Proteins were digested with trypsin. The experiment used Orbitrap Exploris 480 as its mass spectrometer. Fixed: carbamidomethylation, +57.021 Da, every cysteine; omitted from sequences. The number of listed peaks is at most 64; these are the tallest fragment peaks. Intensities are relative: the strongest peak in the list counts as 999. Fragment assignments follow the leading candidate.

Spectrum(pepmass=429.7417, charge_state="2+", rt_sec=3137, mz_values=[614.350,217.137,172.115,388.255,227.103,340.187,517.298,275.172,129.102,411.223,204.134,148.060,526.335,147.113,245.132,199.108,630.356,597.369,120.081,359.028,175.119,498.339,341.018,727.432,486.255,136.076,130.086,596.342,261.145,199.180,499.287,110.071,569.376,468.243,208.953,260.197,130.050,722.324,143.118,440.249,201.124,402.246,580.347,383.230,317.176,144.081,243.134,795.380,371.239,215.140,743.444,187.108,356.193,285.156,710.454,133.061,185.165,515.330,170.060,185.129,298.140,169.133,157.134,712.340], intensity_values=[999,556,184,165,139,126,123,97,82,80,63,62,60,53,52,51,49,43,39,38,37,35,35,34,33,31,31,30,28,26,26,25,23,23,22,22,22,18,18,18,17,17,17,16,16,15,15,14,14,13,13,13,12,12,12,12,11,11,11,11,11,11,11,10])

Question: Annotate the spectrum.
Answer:
| m/z | ion |
|---|---|
| 147.113 | y1 +K |
| 204.134 | y2 +G |
| 275.172 | y3 +A |
| 388.255 | y4 +L |
| 517.298 | y5 +E |
| 614.350 | y6 +P |
| 727.432 | y7 +L |
| 245.132 | b2 +ML |
| 129.102 | y1-18 |
| 130.086 | y1-17 |
| 187.108 | y2-17 |
| 499.287 | y5-18 |
| 596.342 | y6-18 |
| 217.137 | a2 |
| 157.134 | internal LA-28 |
| 185.129 | internal LA |
| 199.108 | internal PE-28 |
| 215.140 | internal EL-28 |
| 227.103 | internal PE |
| 243.134 | internal EL |
| 340.187 | internal LPE |
| 411.223 | internal PELA |
| 468.243 | internal PELAG |

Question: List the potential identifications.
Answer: MLPELAGK 0.99

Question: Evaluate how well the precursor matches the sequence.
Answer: The m/z calculates to 429.7413, so the error is +0.9 ppm.

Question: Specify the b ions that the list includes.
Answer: b2.

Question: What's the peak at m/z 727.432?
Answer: The signal at m/z 727.432 is annotated y7: the last 7 residues (LPELAGK), charge 1+.

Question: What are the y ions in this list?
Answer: y1, y2, y3, y4, y5, y6 and y7.